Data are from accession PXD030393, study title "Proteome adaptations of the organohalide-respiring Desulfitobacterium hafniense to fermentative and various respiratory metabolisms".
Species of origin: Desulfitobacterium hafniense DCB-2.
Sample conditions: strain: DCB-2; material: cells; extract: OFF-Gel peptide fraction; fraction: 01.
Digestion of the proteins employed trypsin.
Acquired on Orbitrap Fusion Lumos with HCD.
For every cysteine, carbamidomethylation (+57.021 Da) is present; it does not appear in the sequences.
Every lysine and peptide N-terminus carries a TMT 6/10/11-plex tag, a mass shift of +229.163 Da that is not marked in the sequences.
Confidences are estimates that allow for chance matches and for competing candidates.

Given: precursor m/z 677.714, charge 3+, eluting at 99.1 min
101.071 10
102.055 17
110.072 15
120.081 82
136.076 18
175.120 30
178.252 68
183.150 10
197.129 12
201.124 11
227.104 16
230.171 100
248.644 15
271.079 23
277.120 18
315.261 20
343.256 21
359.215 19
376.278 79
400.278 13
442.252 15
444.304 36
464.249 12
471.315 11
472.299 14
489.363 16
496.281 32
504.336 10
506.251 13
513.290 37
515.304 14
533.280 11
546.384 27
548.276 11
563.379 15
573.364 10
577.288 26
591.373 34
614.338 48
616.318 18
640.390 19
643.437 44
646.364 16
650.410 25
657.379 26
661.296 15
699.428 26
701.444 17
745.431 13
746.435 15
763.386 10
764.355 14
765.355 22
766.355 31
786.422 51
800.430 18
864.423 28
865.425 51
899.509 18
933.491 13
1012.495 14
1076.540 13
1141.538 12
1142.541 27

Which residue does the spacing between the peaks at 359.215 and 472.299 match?
The peaks are 113.084 apart, matching leucine or isoleucine (L/I) with residue mass 113.084.

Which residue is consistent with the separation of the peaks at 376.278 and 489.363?
gap=113.085; residue=leucine or isoleucine (L/I); residue mass=113.084

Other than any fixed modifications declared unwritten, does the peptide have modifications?
Yes. To report: oxidation on M7.

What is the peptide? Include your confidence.
1) EIGQELM(ox)DLNPGIK | 0.99

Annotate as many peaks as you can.
m/z 376.28: y1
m/z 489.36: y2
m/z 546.38: y3
m/z 643.44: y4
m/z 359.22: b1
m/z 472.30: b2
m/z 657.38: b4
m/z 786.42: b5
m/z 899.51: b6
m/z 444.30: a2
m/z 101.07: Q immonium
m/z 102.06: E immonium
m/z 230.17: cleaved tag

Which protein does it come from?
Putative 2-succinyl-6-hydroxy-2,4-cyclohexadiene-1-carboxylate synthase (menH, B8FTY9), residues 221 to 234.